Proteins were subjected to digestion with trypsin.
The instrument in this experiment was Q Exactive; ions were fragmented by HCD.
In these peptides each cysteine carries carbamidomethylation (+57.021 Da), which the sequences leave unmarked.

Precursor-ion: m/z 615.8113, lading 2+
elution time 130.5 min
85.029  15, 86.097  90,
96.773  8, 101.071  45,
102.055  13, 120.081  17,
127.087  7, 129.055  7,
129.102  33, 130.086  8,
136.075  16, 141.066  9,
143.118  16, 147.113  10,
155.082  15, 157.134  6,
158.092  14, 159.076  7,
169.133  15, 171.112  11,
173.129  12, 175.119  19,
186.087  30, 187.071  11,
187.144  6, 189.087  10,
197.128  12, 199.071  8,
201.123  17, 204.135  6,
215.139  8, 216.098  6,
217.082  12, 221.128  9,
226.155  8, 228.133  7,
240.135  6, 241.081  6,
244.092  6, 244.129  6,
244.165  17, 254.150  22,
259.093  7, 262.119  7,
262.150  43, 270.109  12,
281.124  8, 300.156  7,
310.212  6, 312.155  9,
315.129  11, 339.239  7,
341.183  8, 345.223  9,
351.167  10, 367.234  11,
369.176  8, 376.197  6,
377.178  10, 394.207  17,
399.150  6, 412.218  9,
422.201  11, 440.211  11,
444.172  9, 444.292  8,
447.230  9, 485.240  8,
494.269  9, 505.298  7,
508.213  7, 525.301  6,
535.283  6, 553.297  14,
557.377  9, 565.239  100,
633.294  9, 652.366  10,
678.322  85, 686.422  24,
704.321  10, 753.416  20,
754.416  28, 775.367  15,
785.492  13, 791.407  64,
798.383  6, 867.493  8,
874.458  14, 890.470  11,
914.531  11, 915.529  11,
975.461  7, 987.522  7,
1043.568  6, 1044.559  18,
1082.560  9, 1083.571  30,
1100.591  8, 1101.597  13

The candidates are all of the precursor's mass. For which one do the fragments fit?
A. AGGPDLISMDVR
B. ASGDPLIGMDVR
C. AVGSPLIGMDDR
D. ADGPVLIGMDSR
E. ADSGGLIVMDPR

D
Totals of matched b and y ions: 2 for A, 3 for B, 5 for C, 15 for D and 3 for E.

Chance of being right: 0.99
Assignments: 175.119: y1+ | 262.150: y2+ | 377.178: y3+ | 508.213: y4+ | 565.239: y5+ | 678.322: y6+ | 791.407: y7+ | 890.470: y8+ | 987.522: y9+ | 494.269: y9++ | 1044.559: y10+ | 187.071: b2+ | 244.092: b3+ | 440.211: b5+ | 553.297: b6+ | 158.092: y1-NH3+ | 422.201: b5-H2O+ | 535.283: b6-H2O+ | 159.076: a2+ | 216.098: a3+ | 412.218: a5+ | 525.301: a6+ | 254.150: int(GPV) | 270.109: int(DGP) | 310.212: int(PVL) | 367.234: int(GPVL) | 369.176: int(DGPV) | 86.097: imm(L/I)